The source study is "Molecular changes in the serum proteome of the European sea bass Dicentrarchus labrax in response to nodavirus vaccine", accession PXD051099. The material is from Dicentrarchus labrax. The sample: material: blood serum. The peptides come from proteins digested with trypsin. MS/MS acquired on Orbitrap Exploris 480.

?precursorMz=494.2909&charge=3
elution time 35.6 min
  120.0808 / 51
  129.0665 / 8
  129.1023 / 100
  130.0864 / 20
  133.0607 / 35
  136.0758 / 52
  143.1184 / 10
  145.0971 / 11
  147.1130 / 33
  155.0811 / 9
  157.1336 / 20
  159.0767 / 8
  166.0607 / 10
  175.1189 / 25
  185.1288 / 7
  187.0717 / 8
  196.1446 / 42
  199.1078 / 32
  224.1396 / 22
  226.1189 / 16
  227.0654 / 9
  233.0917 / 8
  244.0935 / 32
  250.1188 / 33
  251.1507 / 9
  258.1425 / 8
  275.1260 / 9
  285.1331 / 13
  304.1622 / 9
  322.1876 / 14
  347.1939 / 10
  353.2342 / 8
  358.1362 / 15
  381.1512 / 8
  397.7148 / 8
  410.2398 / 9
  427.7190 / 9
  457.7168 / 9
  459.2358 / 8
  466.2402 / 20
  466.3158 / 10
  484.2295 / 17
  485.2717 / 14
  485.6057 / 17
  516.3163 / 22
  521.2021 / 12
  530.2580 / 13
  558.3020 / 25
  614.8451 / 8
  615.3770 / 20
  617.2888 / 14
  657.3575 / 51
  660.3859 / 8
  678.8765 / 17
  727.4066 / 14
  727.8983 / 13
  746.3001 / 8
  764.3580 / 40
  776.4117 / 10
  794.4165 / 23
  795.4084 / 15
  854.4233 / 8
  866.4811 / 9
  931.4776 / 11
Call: RPVLQGSQVEIVR - very likely
Mods: none
Chemical formula: C64H113N21O19
Monoisotopic mass: 1479.8522 Da
Error: -0.9 ppm
Intensity explained: 8%
Protein: von Willebrand factor (vwf, A0A8C4DJT8)
Location: 938-950
Measured neutral mass: 1479.851 Da
Marked peaks: 175.1189 (y1); 516.3163 (y4); 615.3770 (y5); 353.2342 (b3); 466.3158 (b4); 866.4811 (b8)